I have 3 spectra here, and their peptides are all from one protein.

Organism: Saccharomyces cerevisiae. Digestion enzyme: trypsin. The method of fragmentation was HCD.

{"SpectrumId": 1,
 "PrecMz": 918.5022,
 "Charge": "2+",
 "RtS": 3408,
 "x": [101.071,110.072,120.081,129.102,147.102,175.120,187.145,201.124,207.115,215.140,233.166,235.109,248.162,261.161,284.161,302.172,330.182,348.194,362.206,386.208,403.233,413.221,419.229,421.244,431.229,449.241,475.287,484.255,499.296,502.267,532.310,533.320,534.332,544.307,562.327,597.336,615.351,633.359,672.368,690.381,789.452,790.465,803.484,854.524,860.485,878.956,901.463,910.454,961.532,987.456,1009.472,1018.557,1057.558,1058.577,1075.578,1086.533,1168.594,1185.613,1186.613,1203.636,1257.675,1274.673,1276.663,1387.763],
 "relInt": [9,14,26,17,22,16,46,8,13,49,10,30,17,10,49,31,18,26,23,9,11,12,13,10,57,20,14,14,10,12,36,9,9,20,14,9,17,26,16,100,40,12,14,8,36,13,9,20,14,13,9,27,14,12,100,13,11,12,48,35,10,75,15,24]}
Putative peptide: TLSFLAQGGTAVGTGLNTK
Conf.: 99%
Peak identities: 1075.578 y12, 690.381 y7, 1274.673 y14, 431.229 b4-H2O, 215.140 b2, 284.161 b3-H2O, 1186.613 b13-NH3, 187.145 a2, 789.452 y8, 860.485 y9, 532.310 y5, 1203.636 b13, 302.172 b3, 235.109 internal-SF, 1018.557 y11, 633.359 b6, 120.081 immonium F, 348.194 internal-LSF, 1387.763 y15, 362.206 y3, 449.241 b4, 544.307 b5-H2O, 330.182 internal-LSF-H2O, 615.351 b6-H2O, 248.162 y2, 129.102 y1-H2O, 672.368 y7-H2O, 961.532 y10, 562.327 b5, 1057.558 y12-H2O, 475.287 y4, 419.229 internal-SFLA, 207.115 internal-SF-CO, 1185.613 b13-H2O, 233.166 internal-FL-CO, 261.161 internal-FL, 421.244 a4, 534.332 a5, 101.071 immonium Q, 201.124 internal-LS

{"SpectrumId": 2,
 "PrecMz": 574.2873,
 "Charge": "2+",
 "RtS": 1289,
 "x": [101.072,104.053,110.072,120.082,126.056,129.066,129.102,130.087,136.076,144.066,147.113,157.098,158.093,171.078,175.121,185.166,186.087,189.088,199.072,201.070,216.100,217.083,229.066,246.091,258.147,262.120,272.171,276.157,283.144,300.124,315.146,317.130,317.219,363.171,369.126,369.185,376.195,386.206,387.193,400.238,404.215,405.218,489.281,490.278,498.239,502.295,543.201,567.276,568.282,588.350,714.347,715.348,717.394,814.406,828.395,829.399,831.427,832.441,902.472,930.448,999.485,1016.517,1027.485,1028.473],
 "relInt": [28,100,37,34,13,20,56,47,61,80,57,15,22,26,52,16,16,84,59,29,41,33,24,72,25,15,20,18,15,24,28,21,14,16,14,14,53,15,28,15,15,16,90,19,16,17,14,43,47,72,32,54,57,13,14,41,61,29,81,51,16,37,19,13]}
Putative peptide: MNANEVISNR
Conf.: 90%
Peak identities: 104.053 immonium M, 489.281 y4, 902.472 y8, 588.350 y5, 246.091 b2, 831.427 y7, 717.394 y6, 376.195 y3, 175.121 y1, 1016.517 y9, 229.066 b2-NH3, 158.093 y1-NH3, 317.130 b3, 999.485 y9-NH3, 814.406 y7-NH3

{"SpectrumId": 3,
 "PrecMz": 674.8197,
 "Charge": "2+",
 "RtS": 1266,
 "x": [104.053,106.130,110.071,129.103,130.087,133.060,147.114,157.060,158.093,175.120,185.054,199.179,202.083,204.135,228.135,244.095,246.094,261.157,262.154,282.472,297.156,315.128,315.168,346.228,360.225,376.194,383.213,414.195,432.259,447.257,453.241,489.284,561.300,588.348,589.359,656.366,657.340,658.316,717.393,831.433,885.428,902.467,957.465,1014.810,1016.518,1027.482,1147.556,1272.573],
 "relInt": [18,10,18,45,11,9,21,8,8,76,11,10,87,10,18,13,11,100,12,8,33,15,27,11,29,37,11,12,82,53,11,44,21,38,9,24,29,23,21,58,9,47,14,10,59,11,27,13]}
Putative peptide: SNMNANEVISNR
Conf.: 99%
Peak identities: 202.083 b2, 175.120 y1, 1016.518 y9, 831.433 y7, 902.467 y8, 489.284 y4, 588.348 y5, 376.194 y3, 297.156 internal-ISN-H2O, 315.168 internal-ISN, 1147.556 y10, 717.393 y6, 104.053 immonium M, 315.128 internal-ANE, 244.095 internal-NE, 185.054 b2-NH3, 158.093 y1-NH3

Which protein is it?
Fumarate hydratase, mitochondrial (FUM1, P08417).

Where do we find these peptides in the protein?
SNMNANEVISNR (128-139), MNANEVISNR (130-139), TLSFLAQGGTAVGTGLNTK (246-264).

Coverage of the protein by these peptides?
6% of the sequence (31 out of 488 residues).